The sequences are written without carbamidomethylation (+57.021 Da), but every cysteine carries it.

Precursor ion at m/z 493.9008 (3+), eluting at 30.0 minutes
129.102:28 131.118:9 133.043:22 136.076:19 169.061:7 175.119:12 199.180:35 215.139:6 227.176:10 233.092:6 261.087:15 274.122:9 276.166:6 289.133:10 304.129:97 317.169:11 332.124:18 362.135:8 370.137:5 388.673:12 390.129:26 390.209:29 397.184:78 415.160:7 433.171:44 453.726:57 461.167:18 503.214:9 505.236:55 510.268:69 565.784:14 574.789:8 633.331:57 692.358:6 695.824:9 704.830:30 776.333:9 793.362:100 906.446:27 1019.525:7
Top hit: AN[Ammonia-loss]YELLCKDNTR - moderate, 75%
Precursor neutral mass: 1478.681 Da
Fragment matches:
immonium C(cam): 133.043
immonium Y: 136.076
b(2): 169.061
y(1): 175.119
internal LL-CO: 199.180
internal LL: 227.176
internal N[Ammonia-loss]Y-CO: 233.092
internal N[Ammonia-loss]Y: 261.087
internal LC: 274.122
y(2): 276.166
internal CK: 289.133
a(3): 304.129
y(5)^2: 317.169
b(3): 332.124
y(6)-NH3^2: 388.673
internal N[Ammonia-loss]YE: 390.129
y(3): 390.209
y(6)^2: 397.184
a(4): 433.171
y(7)^2: 453.726
b(4): 461.167
internal N[Ammonia-loss]YEL: 503.214
y(4): 505.236
y(8)^2: 510.268
y(9)-H2O^2: 565.784
y(9)^2: 574.789
y(5): 633.331
y(11)-H2O^2: 695.824
y(11)^2: 704.830
y(6)-NH3: 776.333
y(6): 793.362
y(7): 906.446
y(8): 1019.525

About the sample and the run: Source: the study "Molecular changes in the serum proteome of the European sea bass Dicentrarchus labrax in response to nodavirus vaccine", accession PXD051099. The sample comes from Dicentrarchus labrax. Recorded for this sample: material: blood serum. For digestion, trypsin was used. Instrument = Orbitrap Exploris 480.